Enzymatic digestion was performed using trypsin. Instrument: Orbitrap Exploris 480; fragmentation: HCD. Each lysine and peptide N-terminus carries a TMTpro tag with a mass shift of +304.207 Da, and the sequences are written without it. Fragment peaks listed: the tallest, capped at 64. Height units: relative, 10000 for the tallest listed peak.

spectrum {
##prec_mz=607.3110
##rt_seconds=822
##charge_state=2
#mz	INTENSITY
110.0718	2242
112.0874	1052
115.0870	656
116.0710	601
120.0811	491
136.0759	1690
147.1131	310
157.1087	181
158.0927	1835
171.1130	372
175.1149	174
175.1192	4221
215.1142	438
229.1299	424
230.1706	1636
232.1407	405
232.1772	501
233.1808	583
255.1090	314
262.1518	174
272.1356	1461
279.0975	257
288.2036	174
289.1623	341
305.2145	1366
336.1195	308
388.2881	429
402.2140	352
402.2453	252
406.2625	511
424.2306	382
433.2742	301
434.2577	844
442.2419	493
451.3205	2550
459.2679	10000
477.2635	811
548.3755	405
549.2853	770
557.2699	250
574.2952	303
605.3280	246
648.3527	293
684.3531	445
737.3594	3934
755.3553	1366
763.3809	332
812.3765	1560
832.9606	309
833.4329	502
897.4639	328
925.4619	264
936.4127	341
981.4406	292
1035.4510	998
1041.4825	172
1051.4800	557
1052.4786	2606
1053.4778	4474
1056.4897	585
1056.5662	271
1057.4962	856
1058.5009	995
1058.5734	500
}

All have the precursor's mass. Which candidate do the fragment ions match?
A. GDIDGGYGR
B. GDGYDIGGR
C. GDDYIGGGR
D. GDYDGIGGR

Option D.

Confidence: 0.99
Annotated peaks: y5 459.27 | y1 175.12 | y7 737.36 | y1-NH3 158.09 | Imm-Y 136.08 | b5 812.38 | y3-NH3 272.14 | intact tag 305.21 | b4 755.36 | Imm-R-NH3 112.09 | b2 477.26 | y5-NH3 442.24 | y2-NH3 215.11 | y2 232.14 | int GI 171.11 | y3 289.16 | a6 897.46 | int YDG 336.12 | y6 574.30 | b6 925.46 | int DY 279.10 | y4 402.25 | y6-NH3 557.27 | y1-H2O 157.11